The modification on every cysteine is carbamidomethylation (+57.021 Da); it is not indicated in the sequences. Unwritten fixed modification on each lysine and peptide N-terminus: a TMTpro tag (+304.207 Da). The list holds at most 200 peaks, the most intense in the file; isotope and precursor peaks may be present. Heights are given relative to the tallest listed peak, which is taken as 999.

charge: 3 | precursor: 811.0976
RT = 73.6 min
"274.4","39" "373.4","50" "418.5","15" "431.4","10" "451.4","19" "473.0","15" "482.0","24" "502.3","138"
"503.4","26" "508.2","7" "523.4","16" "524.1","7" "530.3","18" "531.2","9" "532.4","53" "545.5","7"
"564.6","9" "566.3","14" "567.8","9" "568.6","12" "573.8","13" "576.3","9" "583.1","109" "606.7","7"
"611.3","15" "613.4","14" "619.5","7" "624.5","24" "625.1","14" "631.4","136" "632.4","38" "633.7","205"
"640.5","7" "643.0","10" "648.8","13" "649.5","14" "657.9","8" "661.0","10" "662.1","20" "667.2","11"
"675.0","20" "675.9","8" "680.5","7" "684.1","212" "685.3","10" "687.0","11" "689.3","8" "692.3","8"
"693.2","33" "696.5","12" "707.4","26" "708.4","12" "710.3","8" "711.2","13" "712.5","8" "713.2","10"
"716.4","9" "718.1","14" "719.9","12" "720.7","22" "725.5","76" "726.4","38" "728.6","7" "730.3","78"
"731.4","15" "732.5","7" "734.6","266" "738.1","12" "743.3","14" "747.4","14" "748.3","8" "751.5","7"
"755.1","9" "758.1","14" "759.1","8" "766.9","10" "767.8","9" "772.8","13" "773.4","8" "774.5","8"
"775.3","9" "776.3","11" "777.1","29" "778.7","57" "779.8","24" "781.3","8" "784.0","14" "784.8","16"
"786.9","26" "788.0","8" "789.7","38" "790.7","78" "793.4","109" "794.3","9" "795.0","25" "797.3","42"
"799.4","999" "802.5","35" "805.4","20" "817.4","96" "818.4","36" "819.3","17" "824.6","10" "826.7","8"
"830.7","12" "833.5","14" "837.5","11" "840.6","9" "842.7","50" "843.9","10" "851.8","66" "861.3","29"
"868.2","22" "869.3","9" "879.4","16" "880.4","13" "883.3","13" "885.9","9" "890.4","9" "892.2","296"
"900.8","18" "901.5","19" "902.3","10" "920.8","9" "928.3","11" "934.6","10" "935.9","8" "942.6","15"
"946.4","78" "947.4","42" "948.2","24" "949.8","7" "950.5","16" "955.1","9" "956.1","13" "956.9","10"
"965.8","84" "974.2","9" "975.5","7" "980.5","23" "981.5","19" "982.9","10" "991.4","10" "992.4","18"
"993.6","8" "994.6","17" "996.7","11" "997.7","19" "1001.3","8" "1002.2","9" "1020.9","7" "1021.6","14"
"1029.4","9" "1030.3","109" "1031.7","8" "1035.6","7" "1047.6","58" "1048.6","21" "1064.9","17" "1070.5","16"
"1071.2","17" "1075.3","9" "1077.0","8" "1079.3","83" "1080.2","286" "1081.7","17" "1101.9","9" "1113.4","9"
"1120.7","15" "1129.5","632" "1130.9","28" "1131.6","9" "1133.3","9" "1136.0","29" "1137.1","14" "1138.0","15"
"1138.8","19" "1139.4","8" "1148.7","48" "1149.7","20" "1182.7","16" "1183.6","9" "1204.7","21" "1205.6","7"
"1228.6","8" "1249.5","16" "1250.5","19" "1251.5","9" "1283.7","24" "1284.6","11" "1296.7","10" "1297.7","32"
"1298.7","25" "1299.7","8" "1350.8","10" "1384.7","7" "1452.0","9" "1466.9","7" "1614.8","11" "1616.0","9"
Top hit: TTSIATTTTTTTESVEEVVR 99%
Mods: only the fixed ones | Chemical formula: C95[13C]7H176N24[15N]2O41 | Monoisotopic mass: 2430.2662 Da | Intensity explained: 58% | Backbone bonds with an ion: 13 of 19 | Source protein: Amyloid-beta precursor protein (APP, P05067) | Organism: Homo sapiens | Neutral mass: 2430.271 Da
Assignments:
| m/z | ion |
|---|---|
| 799.4 | b13-18^2 or y7-18 |
| 1129.5 | b19^2 |
| 892.2 | b15-18^2 |
| 734.6 | b12-18^2 |
| 684.1 | b11-18^2 |
| 633.7 | b10-18^2 |
| 502.3 | y4 |
| 631.4 | y5 |
| 1030.3 | b17^2 |
| 817.4 | y7 |
| 965.8 | b16^2 |
| 1079.3 | b18^2 |
| 946.4 | y8 |
| 730.3 | y6 |
| 1047.6 | y9 |
| 842.7 | b14-18^2 |
| 373.4 | y3 |
| 1148.7 | y10 |
| 947.4 | y8 13C |
| 274.4 | y2 |
| 632.4 | y5 13C |
| 818.4 | y7 13C |
| 693.2 | b11^2 |
| 777.1 | y14^2 |
| 707.4 | b4 |
| 503.4 | y4 13C |
| 1283.7 | b10 |
| 980.5 | b7 |
| 1048.6 | y9 13C |
| 1149.7 | y10 13C |
| 981.5 | b7 13C |
| 731.4 | y6 13C |
| 708.4 | b4 13C |
| 1284.6 | b10 13C |

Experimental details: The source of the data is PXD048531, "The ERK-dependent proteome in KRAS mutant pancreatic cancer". The sample comes from Homo sapiens. The study maps ERK-dependent protein and phosphosite changes in KRAS mutant pancreatic cancer cell lines treated with the selective ERK1/2 inhibitor SCH772984 or DMSO for 1 and 24 h. Each cell line forms one TMTpro 16-plex set (quadruplicates per condition and time), fractionated by high-pH reversed phase and analysed for global proteome and Fe-NTA/TiO2-enriched phosphoproteome. Sample details: material: cultured cells; health: pancreatic ductal adenocarcinoma (KRAS mutant); extract: total peptides (global proteome); multiplexed conditions: SCH772984 1 uM vs vehicle (DMSO), 1 h and 24 h; fraction: 8. Cleavage enzyme: trypsin. The instrument was Orbitrap Fusion Lumos, and the fragmentation method was CID. The fragment scans are low resolution (about ±0.5 m/z).